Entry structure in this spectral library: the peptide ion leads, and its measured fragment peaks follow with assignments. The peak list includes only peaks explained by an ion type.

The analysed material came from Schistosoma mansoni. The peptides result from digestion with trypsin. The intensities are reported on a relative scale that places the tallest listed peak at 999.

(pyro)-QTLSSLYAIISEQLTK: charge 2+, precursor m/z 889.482
129.10	166	y1-H2O
130.09	156	y1-NH3
136.08	819	Y immonium
147.11	204	y1
173.13	182	int(LS-CO)
183.11	153	int(LS-H2O)
185.13	117	int(AI)
201.12	238	int(LS)
217.08	125	int(SE)
248.16	191	y2
258.11	108	int(EQ)
308.16	860	b3-H2O
326.17	724	b3
343.20	108	int(QLT)
348.19	211	int(LYA)
395.19	233	b4-H2O
413.20	336	b4
458.23	147	int(ISEQ)
482.23	412	b5-H2O
595.31	274	b6-H2O
613.31	215	b6
705.38	560	y6
818.45	999	y7
931.55	220	y8
1002.58	316	y9
Posterior probability: 99%

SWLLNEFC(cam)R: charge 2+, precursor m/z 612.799
86.10	999	L/I immonium
102.05	120	E immonium
120.08	350	F immonium
159.09	152	W immonium
175.12	179	y1
246.12	213	a2
274.12	297	b2
725.30	126	y5
838.39	180	y6
951.47	167	y7
Posterior probability: 90%

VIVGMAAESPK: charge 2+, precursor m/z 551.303
84.04	62	E-H2O immonium
84.08	145	K-NH3 immonium
86.10	999	L/I immonium
102.06	45	E immonium
104.05	67	M immonium
129.10	168	y1-H2O
130.09	68	y1-NH3
147.11	110	y1
167.08	31	int(SP-H2O)
185.09	63	int(SP)
185.16	811	a2
213.16	330	b2
226.15	69	y2-H2O
244.16	280	y2
260.11	41	int(GMA)
313.19	47	y3-H2O
331.20	183	y3
460.24	48	y4
531.28	90	y5
602.31	106	y6
733.35	39	y7
790.37	262	y8
889.44	268	y9
Posterior probability: 99%

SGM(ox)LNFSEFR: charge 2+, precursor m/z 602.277
86.10	999	L/I immonium
102.06	64	E immonium
120.08	207	F immonium
175.12	210	y1
292.10	121	b3
322.19	173	y2
538.26	128	y4
685.33	163	y5
782.35	55	y6-NH3
799.37	261	y6
912.46	206	y7
Posterior probability: 99%